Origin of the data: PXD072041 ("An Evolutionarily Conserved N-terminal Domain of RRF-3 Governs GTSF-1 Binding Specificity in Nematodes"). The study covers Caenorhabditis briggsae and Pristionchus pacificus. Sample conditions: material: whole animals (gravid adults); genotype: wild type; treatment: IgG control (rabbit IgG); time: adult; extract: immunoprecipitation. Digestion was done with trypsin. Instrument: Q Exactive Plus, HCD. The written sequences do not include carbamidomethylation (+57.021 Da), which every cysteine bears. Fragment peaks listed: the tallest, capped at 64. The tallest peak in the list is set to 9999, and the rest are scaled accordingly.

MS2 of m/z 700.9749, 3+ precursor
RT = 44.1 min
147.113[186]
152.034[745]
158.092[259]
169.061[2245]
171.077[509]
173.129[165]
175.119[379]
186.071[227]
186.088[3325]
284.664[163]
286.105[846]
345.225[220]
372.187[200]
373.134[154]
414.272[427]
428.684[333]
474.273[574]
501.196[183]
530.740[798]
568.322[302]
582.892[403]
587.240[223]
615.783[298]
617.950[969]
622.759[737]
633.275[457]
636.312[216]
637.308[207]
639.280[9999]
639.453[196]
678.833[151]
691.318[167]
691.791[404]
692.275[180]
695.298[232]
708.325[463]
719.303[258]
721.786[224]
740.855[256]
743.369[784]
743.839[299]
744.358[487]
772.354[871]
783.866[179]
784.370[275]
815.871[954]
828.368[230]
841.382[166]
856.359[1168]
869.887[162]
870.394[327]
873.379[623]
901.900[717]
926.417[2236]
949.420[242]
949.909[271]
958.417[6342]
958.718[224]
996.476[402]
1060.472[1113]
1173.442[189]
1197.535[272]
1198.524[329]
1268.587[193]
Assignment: GQP(ox)GDSGAFAHP(ox)GM(ox)PGDEGLR (confidence 0.75)
Neutral mass: 2099.903 Da
Explained peaks:
mz,ion
158.092,a2
169.061,b2-NH3
171.077,internal P(ox)G
175.119,y1
186.088,b2
286.105,internal P(ox)GD
345.225,y3
372.187,y7++
373.134,internal P(ox)GDS
474.273,y4
501.196,internal P(ox)GDSGA
530.740,y10++
639.280,y19+++
695.298,precursor-NH3+++
708.325,y13++
719.303,b15-H2O++
743.369,y7
743.839,y14++
772.354,y15++
783.866,y16-CH4SO++
784.370,y16-CH4SO++ isotope
815.871,y16++
841.382,y17-CH4SO++
873.379,y17++
901.900,y18++
926.417,y19-CH4SO++
949.420,y19-H2O++
949.909,y19-NH3++
958.417,y19++
996.476,y10-CH4SO
1060.472,y10
1197.535,y11
1268.587,y12